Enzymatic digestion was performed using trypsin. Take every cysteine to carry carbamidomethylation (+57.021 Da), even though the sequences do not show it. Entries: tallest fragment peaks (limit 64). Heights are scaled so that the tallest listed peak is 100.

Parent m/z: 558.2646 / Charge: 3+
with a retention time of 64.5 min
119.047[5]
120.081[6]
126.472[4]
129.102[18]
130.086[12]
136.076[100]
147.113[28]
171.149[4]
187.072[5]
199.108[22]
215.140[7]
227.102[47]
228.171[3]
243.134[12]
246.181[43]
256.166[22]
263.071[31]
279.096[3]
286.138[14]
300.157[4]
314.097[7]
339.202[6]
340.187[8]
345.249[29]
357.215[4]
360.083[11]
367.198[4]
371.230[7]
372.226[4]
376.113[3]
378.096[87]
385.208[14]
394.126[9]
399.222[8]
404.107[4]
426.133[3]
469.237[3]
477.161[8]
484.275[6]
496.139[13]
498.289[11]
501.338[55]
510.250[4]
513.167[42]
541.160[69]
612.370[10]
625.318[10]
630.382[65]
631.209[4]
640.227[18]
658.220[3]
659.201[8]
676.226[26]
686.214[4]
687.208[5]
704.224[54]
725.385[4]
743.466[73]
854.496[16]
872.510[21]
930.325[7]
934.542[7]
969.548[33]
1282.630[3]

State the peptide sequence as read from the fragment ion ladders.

For the precursor at m/z 558.2646 in charge state 3+, the neutral mass is 1671.772 Da.

y ions read from the C-terminal end; the starting point is water plus a proton (19.018):
y1 147.113: +128.095 = K
y2 246.181: +99.068 = V
y3 345.249: +99.068 = V
y 501.338: +156.089 = a gap consistent with R, or G + V
y 630.382: +129.044 = E
y 743.466: +113.084 = L/I
y 872.510: +129.044 = E
Subtracting the last y ion from MH+: 800.27 = a gap, not read here

Beginning at a proton (1.007), read the b ions from the N-terminus:
b2 263.071: +262.064 = a gap consistent with D + M(+15.99), or M + M
b3 378.096: +115.025 = D
b4 541.160: +163.064 = Y
b5 704.224: +163.064 = Y
b7 930.325: +226.101 = a gap consistent with E + P

From b 704.224, y 872.510 and the neutral mass: 97.05 = P

Reading, N- to C-terminus: [262.064 Da]DYYPELE[156.089 Da]VVK (unresolved stretches are given as masses). Each L may be isoleucine.

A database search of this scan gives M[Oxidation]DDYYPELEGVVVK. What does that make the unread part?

The gap of 262.064 is M[Oxidation]D, calculated 262.062.
The gap of 156.089 is GV, calculated 156.090.
Total: 1671.770 Da calculated, 1671.772 Da from the precursor.

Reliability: 99%
Fragment matches:
129.102  y1-H2O
130.086  y1-NH3
136.076  immonium Y
147.113  y1
187.072  EG internal
199.108  PE-CO internal
215.140  EL-CO internal
227.102  PE internal
228.171  y2-H2O
243.134  EL internal
246.181  y2
256.166  GVV internal
263.071  b2
279.096  DY internal
286.138  EGV internal
300.157  LEG internal
314.097  b3-CH4SO
340.187  PEL internal
345.249  y3
360.083  b3-H2O
378.096  b3
385.208  EGVV internal
394.126  DDY internal
399.222  LEGV internal
477.161  b4-CH4SO
501.338  y5
513.167  a4
541.160  b4
612.370  y6-H2O
625.318  PELEGV internal
630.382  y6
640.227  b5-CH4SO
676.226  a5
686.214  b5-H2O
704.224  b5
743.466  y7
854.496  y8-H2O
872.510  y8
930.325  b7